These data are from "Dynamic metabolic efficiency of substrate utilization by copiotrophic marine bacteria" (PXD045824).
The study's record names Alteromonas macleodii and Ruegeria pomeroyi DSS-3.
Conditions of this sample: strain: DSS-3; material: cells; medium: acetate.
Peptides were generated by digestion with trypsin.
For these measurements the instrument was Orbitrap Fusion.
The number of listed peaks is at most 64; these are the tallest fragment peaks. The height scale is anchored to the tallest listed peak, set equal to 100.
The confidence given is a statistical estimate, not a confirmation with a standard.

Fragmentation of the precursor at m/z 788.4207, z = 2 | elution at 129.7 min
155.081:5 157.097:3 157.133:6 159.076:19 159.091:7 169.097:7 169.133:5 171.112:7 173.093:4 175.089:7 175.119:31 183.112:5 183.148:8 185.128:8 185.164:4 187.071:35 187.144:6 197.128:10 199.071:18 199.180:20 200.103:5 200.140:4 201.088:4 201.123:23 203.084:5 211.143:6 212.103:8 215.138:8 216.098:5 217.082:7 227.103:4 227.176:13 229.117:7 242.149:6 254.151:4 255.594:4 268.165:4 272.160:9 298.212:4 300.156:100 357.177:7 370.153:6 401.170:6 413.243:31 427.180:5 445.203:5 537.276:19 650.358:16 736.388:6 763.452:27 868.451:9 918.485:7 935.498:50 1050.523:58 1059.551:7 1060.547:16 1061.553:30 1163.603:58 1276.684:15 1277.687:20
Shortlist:
#1 DALLLDGDLLFNTR (near certain)
Modified residues: none
Chemical formula: C70H114N18O23
Matched intensity: 70%
Backbone bonds with an ion: 9 of 13
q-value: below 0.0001
From protein: Type I restriction-modification system, S subunit (hsdS, Q5LPW5)
Species: Ruegeria pomeroyi
Observed mass: 1574.827 Da
Order taken from the database: D1-A2, G7-D8, F11-T13
What each peak is: 157.133 -> internal-AL-CO | 159.076 -> a2 | 175.119 -> y1 | 185.128 -> internal-AL | 187.071 -> b2 | 199.180 -> internal-LL-CO | 201.123 -> internal-LD-CO | 216.098 -> internal-NT | 227.176 -> internal-LL | 229.117 -> internal-LD | 272.160 -> a3 | 298.212 -> internal-ALL | 300.156 -> b3 | 401.170 -> internal-LDGD | 413.243 -> b4 | 537.276 -> y4 | 650.358 -> y5 | 763.452 -> y6 | 918.485 -> y8-NH3 | 935.498 -> y8 | 1050.523 -> y9 | 1163.603 -> y10 | 1276.684 -> y11 | 1277.687 -> y11+i